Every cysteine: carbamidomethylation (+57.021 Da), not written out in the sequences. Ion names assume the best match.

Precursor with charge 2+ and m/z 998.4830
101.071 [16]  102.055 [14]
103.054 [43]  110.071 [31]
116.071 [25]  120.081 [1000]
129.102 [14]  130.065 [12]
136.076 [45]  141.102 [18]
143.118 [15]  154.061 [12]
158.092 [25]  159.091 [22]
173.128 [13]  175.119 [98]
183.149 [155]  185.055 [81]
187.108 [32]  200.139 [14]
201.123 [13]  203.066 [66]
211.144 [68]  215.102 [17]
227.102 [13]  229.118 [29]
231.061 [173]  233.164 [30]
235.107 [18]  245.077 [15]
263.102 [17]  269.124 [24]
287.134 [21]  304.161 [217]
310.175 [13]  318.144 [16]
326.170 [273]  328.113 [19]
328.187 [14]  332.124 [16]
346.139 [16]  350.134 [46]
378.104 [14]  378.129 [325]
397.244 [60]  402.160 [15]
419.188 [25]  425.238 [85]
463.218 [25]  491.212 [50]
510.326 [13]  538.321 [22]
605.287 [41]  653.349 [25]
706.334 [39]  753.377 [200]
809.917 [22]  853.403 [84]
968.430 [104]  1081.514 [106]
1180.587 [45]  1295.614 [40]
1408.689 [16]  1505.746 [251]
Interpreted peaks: 102.055 Imm-E, 120.081 Imm-F, 158.092 y1-NH3, 175.119 y1, 183.149 internal IP-CO, 187.108 internal SV, 201.123 internal LD-CO, 203.066 a2, 211.144 internal IP, 215.102 internal DV, 229.118 internal LD, 231.061 b2, 235.107 internal DF-CO, 245.077 internal DE, 263.102 internal DF, 287.134 y2-NH3, 304.161 y2, 326.170 internal PLD, 328.187 internal LDV, 350.134 a3, 378.129 b3, 402.160 y3-NH3, 419.188 y3, 425.238 internal PLDV, 463.218 a4, 491.212 b4, 538.321 internal PLDVI, 605.287 y5, 653.349 internal PLDVID, 706.334 y6, 753.377 y13++, 809.917 y14++, 853.403 y7, 968.430 y8, 1081.514 y9, 1180.587 y10, 1295.614 y11, 1408.689 y12, 1505.746 y13
Top hit: DDFIPLDVIDFTSVDER, probability 0.99
Formula: C89H134N20O32
Theoretical neutral mass: 1994.9473 Da
Share of listed intensity explained: 87%
Bonds covered: 14 of 16
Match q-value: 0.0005

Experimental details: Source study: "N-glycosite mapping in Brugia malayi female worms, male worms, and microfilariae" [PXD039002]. Organism of origin: Brugia malayi. Sample details: material: microfilariae; time: microfilariae; treatment: PNGase F deglycosylation in 18O water; extract: total tryptic peptides (no enrichment). The peptides come from proteins digested with trypsin. MS2 spectra: HCD, acquired on Q Exactive.